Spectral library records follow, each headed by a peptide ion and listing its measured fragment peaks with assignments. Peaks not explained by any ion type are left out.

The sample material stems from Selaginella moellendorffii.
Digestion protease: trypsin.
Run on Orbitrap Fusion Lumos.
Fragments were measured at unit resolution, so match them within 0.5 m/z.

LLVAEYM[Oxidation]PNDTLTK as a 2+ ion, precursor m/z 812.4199
526.42: 0.230 (b5)
650.14: 0.328 (y11(2+))
689.54: 0.253 (b6)
699.67: 0.622 (y12(2+))
788.61: 0.988 (y7)
789.57: 0.370 (y7 isotope)
803.55: 1.000 (prec-18(2+))
836.62: 0.496 (b7)
935.74: 0.544 (y8)
936.67: 0.332 (y8 isotope)
1047.63: 0.195 (b9)
1098.68: 0.847 (y9)
1099.75: 0.366 (y9 isotope)
1227.83: 0.322 (y10)
1298.94: 0.587 (y11)
1299.81: 0.246 (y11 isotope)
Confidence: 0.99

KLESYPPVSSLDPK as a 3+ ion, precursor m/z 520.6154
244.20: 0.201 (y2)
323.82: 0.097 (y6(2+))
408.48: 0.623 (b7(2+))
421.88: 0.073 (y8(2+))
457.97: 0.746 (b8(2+))
470.51: 0.956 (y9(2+))
472.33: 0.120 (y4)
492.60: 0.078 (b9-18(2+))
501.51: 0.221 (b9(2+))
536.02: 0.090 (b10-18(2+))
559.48: 0.164 (y5)
621.45: 0.873 (b5)
622.39: 0.267 (b5 isotope)
646.50: 1.000 (y6)
647.48: 0.240 (y6 isotope)
650.10: 0.223 (b12-18(2+))
659.07: 0.583 (b12(2+))
718.61: 0.125 (b6)
745.52: 0.111 (y7)
842.67: 0.256 (y8)
843.61: 0.136 (y8 isotope)
914.71: 0.158 (b8)
915.66: 0.067 (b8 isotope)
Confidence: 0.99

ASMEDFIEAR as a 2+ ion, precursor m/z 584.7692
375.34: 0.173 (y3)
470.35: 0.060 (y4-18)
488.44: 0.081 (y4)
505.99: 0.367 (y8(2+))
516.41: 0.196 (b5-18)
534.37: 0.075 (b5)
549.45: 0.069 (y9(2+))
576.12: 1.000 (prec-18(2+))
635.52: 0.136 (y5)
663.42: 0.056 (b6-18)
750.57: 0.155 (y6)
794.54: 0.114 (b7)
795.66: 0.068 (b7 isotope)
879.62: 0.175 (y7)
880.59: 0.075 (y7 isotope)
994.72: 0.066 (b9)
1010.66: 0.064 (y8)
Confidence: 0.99